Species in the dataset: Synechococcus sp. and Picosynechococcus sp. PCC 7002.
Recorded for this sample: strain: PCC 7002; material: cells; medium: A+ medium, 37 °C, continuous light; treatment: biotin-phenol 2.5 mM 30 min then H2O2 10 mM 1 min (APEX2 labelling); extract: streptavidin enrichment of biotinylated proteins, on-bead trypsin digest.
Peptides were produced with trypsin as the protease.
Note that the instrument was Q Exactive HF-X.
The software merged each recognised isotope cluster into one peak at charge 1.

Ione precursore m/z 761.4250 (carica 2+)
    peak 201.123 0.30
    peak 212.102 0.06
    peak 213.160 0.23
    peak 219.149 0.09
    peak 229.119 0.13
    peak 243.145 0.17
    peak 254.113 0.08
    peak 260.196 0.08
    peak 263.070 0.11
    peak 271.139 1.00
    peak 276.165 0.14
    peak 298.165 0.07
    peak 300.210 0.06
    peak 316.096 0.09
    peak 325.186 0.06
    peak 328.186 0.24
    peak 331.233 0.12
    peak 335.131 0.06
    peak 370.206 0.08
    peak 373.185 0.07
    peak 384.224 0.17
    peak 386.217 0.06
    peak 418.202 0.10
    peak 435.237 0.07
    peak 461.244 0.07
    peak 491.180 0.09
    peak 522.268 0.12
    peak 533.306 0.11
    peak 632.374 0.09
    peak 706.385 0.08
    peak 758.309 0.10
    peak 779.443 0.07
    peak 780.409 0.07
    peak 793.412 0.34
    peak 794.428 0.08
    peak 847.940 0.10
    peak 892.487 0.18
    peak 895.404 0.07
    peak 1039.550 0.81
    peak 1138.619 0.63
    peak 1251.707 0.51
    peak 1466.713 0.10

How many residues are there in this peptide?
It has 14 residues.

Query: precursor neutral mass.
With 1.00728 as the proton mass, (m/z − 1.00728) × 2 = 1520.835 Da.

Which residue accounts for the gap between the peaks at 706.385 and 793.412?
Difference 87.027, in line with serine (S) (residue mass 87.032).

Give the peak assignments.
y3 +PYR at 435.237; y4 +S at 522.268; y6 +AI at 706.385; y7 +S at 793.412; y8 +V at 892.487; y9 +F at 1039.550; y10 +V at 1138.619; y11 +I at 1251.707; b3 +NGV at 271.139; b4 +I at 384.224; y3-NH3 at 418.202; b3-NH3 at 254.113; a3 at 243.145; internal IS at 201.123; internal VI at 213.160

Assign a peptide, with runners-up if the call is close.
1. NGVIVFVSAISPYR | secure, 99%

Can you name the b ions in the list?
b3 and b4.

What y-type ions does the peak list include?
y3, y4, y6, y7, y8, y9, y10 and y11.